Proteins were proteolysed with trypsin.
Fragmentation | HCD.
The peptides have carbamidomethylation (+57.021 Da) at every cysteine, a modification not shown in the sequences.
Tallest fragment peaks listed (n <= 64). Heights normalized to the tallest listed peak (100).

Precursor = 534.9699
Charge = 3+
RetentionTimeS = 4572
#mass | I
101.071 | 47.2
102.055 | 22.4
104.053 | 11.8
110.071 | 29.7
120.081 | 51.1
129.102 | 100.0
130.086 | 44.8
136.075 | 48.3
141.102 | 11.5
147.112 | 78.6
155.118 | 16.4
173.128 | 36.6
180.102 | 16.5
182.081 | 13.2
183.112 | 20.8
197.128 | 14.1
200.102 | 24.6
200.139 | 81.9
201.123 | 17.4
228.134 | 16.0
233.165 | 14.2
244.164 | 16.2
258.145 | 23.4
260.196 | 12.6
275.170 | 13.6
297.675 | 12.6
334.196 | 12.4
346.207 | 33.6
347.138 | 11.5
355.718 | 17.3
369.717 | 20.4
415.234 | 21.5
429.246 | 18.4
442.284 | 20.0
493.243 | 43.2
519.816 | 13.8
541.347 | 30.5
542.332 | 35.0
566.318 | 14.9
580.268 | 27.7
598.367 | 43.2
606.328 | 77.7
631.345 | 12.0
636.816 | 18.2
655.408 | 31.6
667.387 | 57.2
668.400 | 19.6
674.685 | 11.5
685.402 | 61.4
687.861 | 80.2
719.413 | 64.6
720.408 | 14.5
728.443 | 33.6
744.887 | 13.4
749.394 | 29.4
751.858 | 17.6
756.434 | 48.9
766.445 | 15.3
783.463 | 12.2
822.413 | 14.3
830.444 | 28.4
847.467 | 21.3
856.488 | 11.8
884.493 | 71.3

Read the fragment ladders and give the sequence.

Precursor record: m/z 534.9699 | charge 3+ | neutral mass 1601.888 Da.

The y-ion series, read from the C-terminus, with a start of 19.018 (water plus a proton):
y1 147.112: +128.094 = K
y2 275.170: +128.058 = Q
y3 346.207: +71.037 = A
y4 493.243: +147.036 = M(+15.99)
y5 606.328: +113.085 = L/I
y6 719.413: +113.085 = L/I
y7 847.467: +128.054 = Q
Remainder from the last y ion to MH+: 755.43 = a stretch that the mass alone does not identify

b series read N-terminus first; origin at a proton (1.007):
b? 541.347: +540.340 = a stretch that the mass alone does not identify
b? 598.367: +57.020 = G
b? 685.402: +87.035 = S
b? 756.434: +71.032 = A
b? 884.493: +128.059 = Q

Reading, N- to C-terminus: [540.340]GSAQLLM(ox)AQK (unresolved stretches are given as masses). L stands for leucine or isoleucine, which have the same mass.

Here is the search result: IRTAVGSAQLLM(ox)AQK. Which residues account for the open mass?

540.340 Da is IRTAV, whose residues add up to 540.338.
Total: 1601.892 Da calculated, 1601.888 Da from the precursor.

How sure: 99%
Identified fragments: y1-H2O (129.102), y1 (147.112), y5 (606.328), b9 (884.493), y6 (719.413), b7 (685.402), b7-H2O (667.387), b8 (756.434), Q immonium (101.071), y1-NH3 (130.086), b6 (598.367), y4 (493.243), y5-CH4SO (542.332), a8 (728.443), y3 (346.207), y6-CH4SO (655.408), b5 (541.347), y7-NH3 (830.444), internal AQ (200.102), y2-NH3 (258.145), y7 (847.467), b8-H2O^2 (369.717), y4-CH4SO (429.246), internal AVG (228.134), y2 (275.170), b7-H2O^2 (334.196), M immonium (104.053), internal M(ox)AQ (347.138)